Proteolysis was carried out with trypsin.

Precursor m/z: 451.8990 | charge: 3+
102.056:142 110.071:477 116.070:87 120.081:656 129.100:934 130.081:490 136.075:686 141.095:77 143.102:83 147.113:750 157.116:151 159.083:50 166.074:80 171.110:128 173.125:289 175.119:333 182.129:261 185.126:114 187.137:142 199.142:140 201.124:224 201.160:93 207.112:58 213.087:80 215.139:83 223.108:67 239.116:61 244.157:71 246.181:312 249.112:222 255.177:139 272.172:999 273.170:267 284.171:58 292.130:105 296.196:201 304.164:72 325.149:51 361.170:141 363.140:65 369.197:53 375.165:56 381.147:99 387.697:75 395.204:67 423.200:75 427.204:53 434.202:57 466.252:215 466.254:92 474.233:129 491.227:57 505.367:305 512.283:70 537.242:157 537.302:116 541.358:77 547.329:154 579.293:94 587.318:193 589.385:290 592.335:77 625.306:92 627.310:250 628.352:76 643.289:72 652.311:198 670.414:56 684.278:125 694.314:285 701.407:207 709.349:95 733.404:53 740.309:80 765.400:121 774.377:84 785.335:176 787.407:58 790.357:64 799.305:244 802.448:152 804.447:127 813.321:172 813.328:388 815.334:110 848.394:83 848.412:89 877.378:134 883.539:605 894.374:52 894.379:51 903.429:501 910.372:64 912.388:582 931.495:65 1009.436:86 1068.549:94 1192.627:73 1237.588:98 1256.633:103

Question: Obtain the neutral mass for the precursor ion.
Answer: 1352.675 Da, obtained as 3 × (m/z − 1.00728).

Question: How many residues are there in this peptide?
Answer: Length: 12 residues.

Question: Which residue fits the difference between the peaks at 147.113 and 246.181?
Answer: The spacing comes out at 99.068. That corresponds to valine (V), residue mass 99.068.

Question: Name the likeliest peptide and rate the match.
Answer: PSTHNM[Oxidation]EVPVVK
Est. probability: 99%
Next best: none close

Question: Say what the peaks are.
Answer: [(147.113, "y1 +K"), (246.181, "y2 +V"), (670.414, "y6"), (931.495, "y8 +NM[Oxidation]"), (466.252, "y8^2+"), (1068.549, "y9 +H"), (1256.633, "y11 +ST"), (423.200, "b4"), (537.242, "b5 +N"), (684.278, "b6 +M[Oxidation]"), (813.321, "b7 +E"), (912.388, "b8 +V"), (1009.436, "b9 +P"), (1192.627, "y11-CH4SO"), (848.394, "b8-CH4SO"), (894.379, "b8-H2O"), (395.204, "a4"), (296.196, "internal VPV"), (102.056, "imm(E)"), (110.071, "imm(H)")]

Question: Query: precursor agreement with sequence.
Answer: Calculated m/z 451.8992 implies an error of -0.5 ppm.

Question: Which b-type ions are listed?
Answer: b4, b5, b6, b7, b8 and b9.

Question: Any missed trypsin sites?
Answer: None.